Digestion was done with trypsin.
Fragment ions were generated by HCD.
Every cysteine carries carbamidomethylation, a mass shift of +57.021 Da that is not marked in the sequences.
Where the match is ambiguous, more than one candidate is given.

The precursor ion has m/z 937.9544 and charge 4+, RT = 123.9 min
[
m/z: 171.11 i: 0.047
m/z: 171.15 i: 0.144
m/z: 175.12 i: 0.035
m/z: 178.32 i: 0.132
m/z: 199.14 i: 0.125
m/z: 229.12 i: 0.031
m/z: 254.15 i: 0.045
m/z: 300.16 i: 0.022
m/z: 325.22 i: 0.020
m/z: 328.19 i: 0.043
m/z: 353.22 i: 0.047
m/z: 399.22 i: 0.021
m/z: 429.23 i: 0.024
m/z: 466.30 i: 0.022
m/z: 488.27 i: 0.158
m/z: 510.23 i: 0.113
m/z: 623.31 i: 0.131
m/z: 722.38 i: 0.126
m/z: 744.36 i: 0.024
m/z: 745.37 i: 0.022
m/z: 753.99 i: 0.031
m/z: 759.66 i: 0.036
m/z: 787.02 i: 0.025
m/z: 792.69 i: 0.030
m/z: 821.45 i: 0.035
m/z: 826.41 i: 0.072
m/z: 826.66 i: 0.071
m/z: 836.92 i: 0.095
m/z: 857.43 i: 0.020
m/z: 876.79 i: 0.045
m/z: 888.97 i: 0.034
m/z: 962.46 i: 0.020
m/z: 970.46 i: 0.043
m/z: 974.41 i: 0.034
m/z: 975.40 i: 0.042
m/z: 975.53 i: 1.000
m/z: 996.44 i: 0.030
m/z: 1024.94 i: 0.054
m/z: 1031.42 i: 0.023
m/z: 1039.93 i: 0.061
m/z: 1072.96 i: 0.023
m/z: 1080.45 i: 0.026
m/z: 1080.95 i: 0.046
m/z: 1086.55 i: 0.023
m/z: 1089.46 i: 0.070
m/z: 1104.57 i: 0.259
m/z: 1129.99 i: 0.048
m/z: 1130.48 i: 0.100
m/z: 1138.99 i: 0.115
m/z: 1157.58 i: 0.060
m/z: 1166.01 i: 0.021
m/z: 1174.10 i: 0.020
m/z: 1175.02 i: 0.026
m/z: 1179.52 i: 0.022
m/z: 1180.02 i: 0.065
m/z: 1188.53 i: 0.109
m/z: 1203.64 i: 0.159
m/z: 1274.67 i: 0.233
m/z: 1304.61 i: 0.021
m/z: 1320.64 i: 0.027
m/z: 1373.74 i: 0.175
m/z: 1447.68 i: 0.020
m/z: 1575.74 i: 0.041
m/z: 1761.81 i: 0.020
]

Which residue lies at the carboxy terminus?
Arginine [R].

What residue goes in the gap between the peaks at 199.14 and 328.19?
The gap amounts to 129.05; the matching residue is glutamate (E) at residue mass 129.04.

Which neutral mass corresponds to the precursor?
The expression (m/z − 1.00728) × 4 evaluates to 3747.788 Da.

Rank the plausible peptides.
VVETGGNSFAAEREQWDDGNNVVAVEPGVVIGYDR
Estimated confidence: confident, 99%

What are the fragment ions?
175.12 -> y1, 510.23 -> y4, 623.31 -> y5, 722.38 -> y6, 821.45 -> y7, 975.53 -> y9, 488.27 -> y9^2, 1104.57 -> y10, 1203.64 -> y11, 1274.67 -> y12, 1373.74 -> y13, 199.14 -> b2, 328.19 -> b3, 429.23 -> b4, 744.36 -> b8, 962.46 -> b10, 1447.68 -> b14, 1575.74 -> b15, 1761.81 -> b16, 996.44 -> b18^2, 1138.99 -> b21^2, 1188.53 -> b22^2, 1086.55 -> y10-H2O, 1072.96 -> b20-H2O^2, 1129.99 -> b21-H2O^2, 1130.48 -> b21-NH3^2, 1179.52 -> b22-H2O^2, 1180.02 -> b22-NH3^2, 171.15 -> a2, 171.11 -> int(VA), 229.12 -> int(VE), 254.15 -> int(PGV), 300.16 -> int(AVE), 353.22 -> int(PGVV), 399.22 -> int(VAVE), 466.30 -> int(PGVVI)

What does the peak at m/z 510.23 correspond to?
The signal at m/z 510.23 corresponds to y4, namely the last 4 residues (GYDR), charge 1+.

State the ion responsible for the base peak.
The annotation at m/z 975.53 is y9, which stands for the last 9 residues (PGVVIGYDR), charge 1+.

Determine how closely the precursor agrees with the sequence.
Theoretical m/z = 937.9514, thus error = +3.2 ppm.